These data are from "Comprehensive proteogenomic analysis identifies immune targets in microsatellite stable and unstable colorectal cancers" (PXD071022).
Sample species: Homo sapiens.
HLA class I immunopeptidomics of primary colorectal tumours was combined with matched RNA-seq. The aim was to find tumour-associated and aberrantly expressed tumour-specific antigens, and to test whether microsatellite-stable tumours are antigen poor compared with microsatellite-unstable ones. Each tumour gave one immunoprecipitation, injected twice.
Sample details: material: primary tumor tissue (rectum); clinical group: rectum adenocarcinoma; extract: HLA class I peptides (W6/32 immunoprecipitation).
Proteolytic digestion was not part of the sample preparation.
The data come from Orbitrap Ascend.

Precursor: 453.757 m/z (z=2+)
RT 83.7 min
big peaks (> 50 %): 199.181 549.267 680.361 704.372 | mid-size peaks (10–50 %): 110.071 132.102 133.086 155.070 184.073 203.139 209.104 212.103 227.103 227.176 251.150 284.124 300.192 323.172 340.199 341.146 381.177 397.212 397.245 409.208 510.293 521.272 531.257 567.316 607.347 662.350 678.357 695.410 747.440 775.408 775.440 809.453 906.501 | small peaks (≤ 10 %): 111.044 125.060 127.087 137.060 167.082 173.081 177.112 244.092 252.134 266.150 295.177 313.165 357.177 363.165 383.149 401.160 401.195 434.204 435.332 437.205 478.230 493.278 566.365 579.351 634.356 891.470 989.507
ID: PNEIIHAL (0.99)
Monoisotopic mass: 905.4971 Da | Cleavages seen: 6 of 7 | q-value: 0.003 | From protein: Heterogeneous nuclear ribonucleoprotein M (HNRNPM, P52272) | Precursor neutral mass: 905.499 Da | Order not fixed by the main ion series: none
Peak labels:
132.10	y1
203.14	y2
340.20	y3
566.37	y5
695.41	y6
809.45	y7
212.10	b2
341.15	b3
567.32	b5
704.37	b6
775.41	b7
437.21	b4-NH3
906.50	precursor
357.18	int NEI
493.28	int EIIH
110.07	immonium H
Looks chimeric with: LLPEGPPAI/2 at m/z 453.77, with b2 227.18, y3 300.19, y4 397.25, b5 510.29, b6 607.35, y7 680.36, b8 775.44